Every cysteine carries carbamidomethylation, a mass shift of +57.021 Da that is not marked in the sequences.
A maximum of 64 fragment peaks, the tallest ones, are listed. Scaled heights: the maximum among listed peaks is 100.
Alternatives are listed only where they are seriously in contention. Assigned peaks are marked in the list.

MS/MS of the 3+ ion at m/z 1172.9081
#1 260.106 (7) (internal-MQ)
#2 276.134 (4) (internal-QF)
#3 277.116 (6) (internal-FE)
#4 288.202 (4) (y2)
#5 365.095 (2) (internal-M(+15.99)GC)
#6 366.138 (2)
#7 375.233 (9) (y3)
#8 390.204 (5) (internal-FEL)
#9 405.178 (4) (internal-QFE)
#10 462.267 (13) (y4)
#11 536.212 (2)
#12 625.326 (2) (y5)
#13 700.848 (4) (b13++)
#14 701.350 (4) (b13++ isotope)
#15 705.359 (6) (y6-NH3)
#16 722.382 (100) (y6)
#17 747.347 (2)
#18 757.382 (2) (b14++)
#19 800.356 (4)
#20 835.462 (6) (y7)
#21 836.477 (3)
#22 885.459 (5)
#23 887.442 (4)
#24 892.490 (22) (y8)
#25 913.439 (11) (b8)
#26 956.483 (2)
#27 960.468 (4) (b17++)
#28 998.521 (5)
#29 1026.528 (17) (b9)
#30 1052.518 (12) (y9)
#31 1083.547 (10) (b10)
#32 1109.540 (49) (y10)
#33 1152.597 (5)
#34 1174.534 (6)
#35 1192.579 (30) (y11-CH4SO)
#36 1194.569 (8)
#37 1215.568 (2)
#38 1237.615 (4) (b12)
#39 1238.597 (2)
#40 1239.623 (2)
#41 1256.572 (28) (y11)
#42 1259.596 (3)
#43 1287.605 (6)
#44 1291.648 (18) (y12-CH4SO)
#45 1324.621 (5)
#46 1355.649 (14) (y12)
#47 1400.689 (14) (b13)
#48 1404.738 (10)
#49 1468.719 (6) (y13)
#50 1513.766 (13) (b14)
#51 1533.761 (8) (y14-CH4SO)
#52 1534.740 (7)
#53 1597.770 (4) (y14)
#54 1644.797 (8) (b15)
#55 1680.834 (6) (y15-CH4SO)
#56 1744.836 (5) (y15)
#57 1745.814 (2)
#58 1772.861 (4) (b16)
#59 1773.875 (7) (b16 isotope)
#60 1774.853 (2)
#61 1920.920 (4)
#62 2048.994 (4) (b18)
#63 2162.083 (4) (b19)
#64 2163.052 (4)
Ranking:
1. LLTTESMHIGPGYIMQFELVM(+15.99)GCGLPYSSLR - 0.99
PTMs: oxidation on M21
Precursor mass error: +1.8 ppm
Share of listed intensity explained: 83%
Source protein: Reelin (DPMN_004902, A0A9D4RW06)
Location: 1028-1058
Observed mass: 3515.702 Da

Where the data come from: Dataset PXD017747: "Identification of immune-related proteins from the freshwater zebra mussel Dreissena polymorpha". The sample was obtained from Dreissena polymorpha. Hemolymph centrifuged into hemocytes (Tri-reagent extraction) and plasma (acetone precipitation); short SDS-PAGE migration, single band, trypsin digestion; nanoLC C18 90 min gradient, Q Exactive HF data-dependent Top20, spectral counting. The protein sample was treated with trypsin for digestion. MS instrument: Q Exactive HF.